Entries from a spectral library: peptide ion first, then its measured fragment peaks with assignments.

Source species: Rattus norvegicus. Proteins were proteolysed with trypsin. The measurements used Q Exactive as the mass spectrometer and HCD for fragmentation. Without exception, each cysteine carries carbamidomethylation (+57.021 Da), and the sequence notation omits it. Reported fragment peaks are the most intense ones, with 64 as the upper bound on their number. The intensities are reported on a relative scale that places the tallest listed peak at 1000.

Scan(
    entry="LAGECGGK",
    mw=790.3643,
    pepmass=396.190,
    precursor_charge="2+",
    mzs=[144.742, 147.112, 153.102, 157.133, 158.093, 166.061, 171.113, 175.119, 185.128, 199.899, 204.134, 212.119, 257.138, 261.155, 268.107, 285.133, 346.174, 362.203, 421.188, 463.251, 507.251, 550.228, 594.292, 607.248, 678.287, 691.348],
    intensities=[62, 250, 71, 849, 76, 129, 115, 233, 349, 64, 89, 108, 96, 268, 120, 239, 75, 90, 392, 115, 522, 94, 183, 1000, 942, 158],
    label=["", "y1", "", "a2", "", "", "", "", "b2", "", "y2", "", "", "y3", "", "", "", "", "y4", "", "", "y5", "", "y6", "y7", ""]
)
Chance of being right: 99%

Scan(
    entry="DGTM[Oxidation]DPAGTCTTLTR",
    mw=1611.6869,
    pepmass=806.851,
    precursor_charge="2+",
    mzs=[141.102, 167.082, 169.097, 173.056, 175.119, 185.093, 199.072, 214.053, 217.064, 228.098, 230.078, 231.080, 238.082, 239.066, 246.109, 249.091, 256.093, 263.069, 274.103, 276.167, 282.109, 300.120, 300.793, 311.136, 316.094, 339.129, 346.105, 357.141, 364.117, 377.113, 385.118, 389.251, 403.127, 421.138, 431.119, 436.146, 454.155, 472.165, 490.297, 500.143, 501.133, 518.154, 530.263, 536.166, 539.272, 569.216, 591.346, 686.248, 704.261, 751.377, 765.846, 852.421, 891.435, 909.444, 980.482, 1033.511, 1059.524, 1077.534, 1123.490, 1174.543, 1175.548, 1192.561, 1275.605, 1339.585],
    intensities=[19, 19, 30, 18, 73, 15, 14, 19, 20, 39, 17, 34, 17, 13, 17, 31, 162, 145, 116, 94, 27, 19, 23, 32, 16, 20, 48, 14, 78, 14, 51, 58, 133, 65, 15, 26, 68, 50, 53, 47, 30, 135, 17, 96, 69, 13, 53, 22, 38, 108, 13, 90, 20, 328, 142, 16, 62, 1000, 16, 13, 20, 210, 14, 25],
    label=["internal PA-CO", "", "internal PA", "b2", "y1", "", "", "", "", "", "", "internal TM[Oxidation]-H2O", "", "", "a3", "internal TM[Oxidation]", "b3-H2O", "internal M[Oxidation]D", "b3", "y2", "", "", "", "", "", "", "internal TM[Oxidation]D-H2O", "b4-CH4SO", "internal TM[Oxidation]D", "", "", "y3", "b4-H2O", "b4", "", "", "", "b5-CH4SO", "y4", "", "", "b5-H2O", "y10-H2O²⁺", "b5", "y10²⁺", "b6-CH4SO", "y5", "b7-H2O", "b7", "y6", "", "y7", "y8-H2O", "y8", "y9", "", "y10-H2O", "y10", "", "y11-H2O", "", "y11", "y12-CH4SO", "y12"]
)
Chance of being right: 99%

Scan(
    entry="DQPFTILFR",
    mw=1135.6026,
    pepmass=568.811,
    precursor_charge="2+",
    mzs=[159.091, 162.793, 171.113, 175.119, 209.056, 217.135, 226.082, 227.065, 233.168, 244.093, 245.129, 300.782, 300.820, 370.206, 435.272, 513.211, 548.351, 633.292, 649.402, 681.433, 708.378, 779.447, 796.469, 893.524, 971.820],
    intensities=[78, 89, 91, 183, 98, 399, 156, 185, 103, 239, 254, 199, 154, 73, 128, 90, 96, 81, 363, 105, 105, 77, 226, 1000, 86],
    label=["", "", "", "y1", "", "internal PF-CO", "b2-H2O", "b2-NH3", "", "b2", "internal PF", "", "", "", "y3", "", "y4", "", "y5", "", "", "y6-NH3", "y6", "y7", ""]
)
Chance of being right: 99%